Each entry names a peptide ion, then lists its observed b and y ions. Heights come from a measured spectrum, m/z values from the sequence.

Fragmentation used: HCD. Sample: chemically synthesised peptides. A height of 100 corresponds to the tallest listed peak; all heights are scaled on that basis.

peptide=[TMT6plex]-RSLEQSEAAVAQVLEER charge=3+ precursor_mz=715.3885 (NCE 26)
ion 175.119: 17 <y1>
ion 237.155: 2 <b2 2+>
ion 304.162: 23 <y2>
ion 358.219: 12 <b4 2+>
ion 422.248: 9 <b5 2+>
ion 433.204: 8 <y3>
ion 465.764: 6 <b6 2+>
ion 530.285: 55 <b7 2+>
ion 546.288: 19 <y4>
ion 565.804: 64 <b8 2+>
ion 601.322: 100 <b9 2+>
ion 645.357: 21 <y5>
ion 650.857: 50 <b10 2+>
ion 686.375: 29 <b11 2+>
ion 750.404: 33 <b12 2+>
ion 773.415: 32 <y6>
ion 799.939: 16 <b13 2+>
ion 843.489: 4 <b5>
ion 844.452: 65 <y7>
ion 856.481: 6 <b14 2+>
ion 921.002: 13 <b15 2+>
ion 943.521: 31 <y8>
ion 985.523: 3 <b16 2+>
ion 1014.558: 24 <y9>
ion 1059.563: 9 <b7>
ion 1085.595: 22 <y10>
ion 1130.600: 4 <b8>
ion 1201.637: 17 <b9>
ion 1300.706: 6 <b10>
ion 1301.670: 7 <y12>
ion 1429.728: 4 <y13>

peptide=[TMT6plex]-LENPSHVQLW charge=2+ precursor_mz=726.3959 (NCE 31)
ion 205.097: 12 <y1>
ion 318.181: 6 <y2>
ion 343.254: 3 <b1>
ion 446.240: 6 <y3>
ion 454.245: 65 <b6 2+>
ion 472.297: 8 <b2>
ion 503.780: 48 <b7 2+>
ion 545.308: 2 <y4>
ion 567.809: 100 <b8 2+>
ion 586.340: 22 <b3>
ion 624.351: 21 <b9 2+>
ion 682.367: 2 <y5>
ion 683.393: 6 <b4>
ion 770.425: 59 <b5>
ion 866.452: 2 <y7>
ion 907.484: 35 <b6>
ion 1006.552: 18 <b7>
ion 1134.610: 2 <b8>

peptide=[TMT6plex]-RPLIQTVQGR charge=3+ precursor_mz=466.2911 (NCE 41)
ion 175.119: 100 <y1>
ion 193.639: 14 <b1 2+>
ion 232.140: 17 <y2>
ion 298.708: 14 <b3 2+>
ion 355.250: 11 <b4 2+>
ion 360.199: 37 <y3>
ion 386.271: 14 <b1>
ion 419.279: 45 <b5 2+>
ion 459.267: 46 <y4>
ion 469.803: 51 <b6 2+>
ion 483.324: 9 <b2>
ion 506.301: 16 <y9 2+>
ion 519.337: 31 <b7 2+>
ion 560.315: 82 <y5>
ion 583.366: 16 <b8 2+>
ion 596.408: 11 <b3>
ion 611.877: 12 <b9 2+>
ion 688.374: 59 <y6>
ion 709.492: 6 <b4>
ion 801.458: 18 <y7>
ion 837.551: 9 <b5>
ion 914.542: 7 <y8>
ion 938.598: 12 <b6>
ion 1011.595: 36 <y9>
ion 1037.667: 6 <b7>

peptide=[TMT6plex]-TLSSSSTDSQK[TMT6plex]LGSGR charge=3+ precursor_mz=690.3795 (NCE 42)
ion 175.119: 60 <y1>
ion 232.140: 12 <y2>
ion 319.172: 10 <y3>
ion 331.218: 100 <b1>
ion 376.194: 41 <y4>
ion 423.772: 3 <y6 2+>
ion 444.302: 49 <b2>
ion 487.801: 2 <y7 2+>
ion 489.278: 30 <y5>
ion 531.334: 75 <b3>
ion 618.366: 32 <b4>
ion 705.398: 27 <b5>
ion 726.386: 3 <y12 2+>
ion 790.930: 3 <b11 2+>
ion 792.430: 15 <b6>
ion 813.418: 7 <y14 2+>
ion 846.536: 5 <y6>
ion 847.472: 3 <b12 2+>
ion 869.960: 3 <y15 2+>
ion 893.478: 5 <b7>
ion 948.010: 2 <b15 2+>
ion 974.594: 2 <y7>
ion 1008.505: 25 <b8>
ion 1061.626: 20 <y8>
ion 1095.537: 6 <b9>
ion 1176.653: 5 <y9>
ion 1223.595: 8 <b10>
ion 1538.797: 3 <y13>

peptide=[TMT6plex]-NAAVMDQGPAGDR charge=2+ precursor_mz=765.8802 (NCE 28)
ion 175.119: 33 <y1>
ion 344.213: 20 <b1>
ion 415.250: 20 <b2>
ion 486.287: 22 <b3>
ion 515.257: 5 <y5>
ion 572.279: 6 <y6>
ion 585.356: 25 <b4>
ion 700.337: 100 <y7>
ion 716.396: 9 <b5>
ion 815.364: 7 <y8>
ion 831.423: 87 <b6>
ion 946.405: 12 <y9>
ion 959.482: 11 <b7>
ion 1016.503: 9 <b8>
ion 1045.473: 8 <y10>
ion 1116.510: 9 <y11>
ion 1187.547: 8 <y12>
ion 1356.641: 13 <b12>

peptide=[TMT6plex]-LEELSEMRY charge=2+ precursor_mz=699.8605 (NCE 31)
ion 182.081: 5 <y1>
ion 338.182: 5 <y2>
ion 343.254: 22 <b1>
ion 469.223: 73 <y3>
ion 472.297: 31 <b2>
ion 601.339: 34 <b3>
ion 609.323: 30 <b8 2+>
ion 685.297: 6 <y5>
ion 714.424: 31 <b4>
ion 798.381: 23 <y6>
ion 801.456: 30 <b5>
ion 927.424: 19 <y7>
ion 930.498: 100 <b6>
ion 1056.467: 25 <y8>
ion 1061.539: 20 <b7>

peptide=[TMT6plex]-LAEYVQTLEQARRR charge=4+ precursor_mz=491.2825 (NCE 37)
ion 175.119: 35 <y1>
ion 310.186: 1 <y7 3+>
ion 331.220: 1 <y2>
ion 343.254: 10 <b1>
ion 343.712: 5 <y5 2+>
ion 408.233: 7 <y6 2+>
ion 414.291: 20 <b2>
ion 464.775: 13 <y7 2+>
ion 515.299: 38 <y8 2+>
ion 543.334: 100 <b3>
ion 579.329: 58 <y9 2+>
ion 628.863: 10 <y10 2+>
ion 706.397: 59 <b4>
ion 710.394: 2 <y11 2+>
ion 805.466: 8 <b5>

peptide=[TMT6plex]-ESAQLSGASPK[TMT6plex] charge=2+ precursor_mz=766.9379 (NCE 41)
ion 359.213: 39 <b1>
ion 376.276: 25 <y1>
ion 446.245: 35 <b2>
ion 473.328: 100 <y2>
ion 517.282: 36 <b3>
ion 560.361: 29 <y3>
ion 631.398: 8 <y4>
ion 645.341: 77 <b4>
ion 688.419: 18 <y5>
ion 775.451: 29 <y6>
ion 845.457: 17 <b6>
ion 888.535: 13 <y7>
ion 902.478: 23 <b7>
ion 973.515: 21 <b8>
ion 1016.594: 4 <y8>
ion 1060.547: 16 <b9>
ion 1087.631: 3 <y9>
ion 1174.663: 6 <y10>

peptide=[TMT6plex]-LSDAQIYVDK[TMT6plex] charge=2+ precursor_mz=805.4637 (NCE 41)
ion 343.254: 36 <b1>
ion 376.276: 86 <y1>
ion 430.286: 17 <b2>
ion 491.303: 25 <y2>
ion 545.313: 100 <b3>
ion 590.371: 16 <y3>
ion 616.350: 36 <b4>
ion 744.409: 74 <b5>
ion 753.434: 22 <y4>
ion 857.493: 23 <b6>
ion 866.518: 8 <y5>
ion 994.577: 2 <y6>
ion 1020.556: 10 <b7>
ion 1065.614: 4 <y7>
ion 1119.625: 2 <b8>
ion 1234.652: 3 <b9>
ion 1267.673: 2 <y9>

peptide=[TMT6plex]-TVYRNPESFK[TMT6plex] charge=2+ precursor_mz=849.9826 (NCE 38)
ion 331.218: 67 <b1>
ion 376.276: 100 <y1>
ion 430.286: 61 <b2>
ion 432.250: 4 <b5 2+>
ion 523.344: 29 <y2>
ion 545.298: 13 <b7 2+>
ion 553.811: 8 <y7 2+>
ion 588.814: 8 <b8 2+>
ion 593.350: 25 <b3>
ion 610.376: 59 <y3>
ion 635.343: 11 <y8 2+>
ion 662.348: 7 <b9 2+>
ion 684.877: 8 <y9 2+>
ion 739.419: 10 <y4>
ion 749.451: 41 <b4>
ion 836.472: 94 <y5>
ion 863.494: 35 <b5>
ion 950.514: 31 <y6>
ion 1089.589: 33 <b7>
ion 1106.616: 4 <y7>
ion 1176.621: 6 <b8>
ion 1269.679: 8 <y8>
ion 1323.689: 14 <b9>
ion 1368.747: 7 <y9>

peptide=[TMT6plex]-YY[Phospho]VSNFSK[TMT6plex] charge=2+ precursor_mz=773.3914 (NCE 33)
ion 376.276: 62 <y1>
ion 393.234: 57 <b1>
ion 463.308: 57 <y2>
ion 610.376: 32 <y3>
ion 636.263: 41 <b2>
ion 724.419: 100 <y4>
ion 735.332: 33 <b3>
ion 811.451: 57 <y5>
ion 822.364: 8 <b4>
ion 910.520: 20 <y6>
ion 936.407: 17 <b5>
ion 1083.475: 16 <b6>
ion 1153.549: 24 <y7>
ion 1170.507: 5 <b7>

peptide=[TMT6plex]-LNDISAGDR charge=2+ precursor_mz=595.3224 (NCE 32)
ion 175.119: 82 <y1>
ion 290.146: 2 <y2>
ion 343.254: 20 <b1>
ion 347.167: 3 <y3>
ion 418.204: 4 <y4>
ion 457.297: 7 <b2>
ion 505.237: 7 <y5>
ion 572.324: 100 <b3>
ion 618.321: 81 <y6>
ion 685.408: 18 <b4>
ion 733.348: 6 <y7>
ion 772.440: 18 <b5>
ion 843.477: 13 <b6>
ion 847.390: 25 <y8>
ion 900.499: 7 <b7>
ion 1015.526: 53 <b8>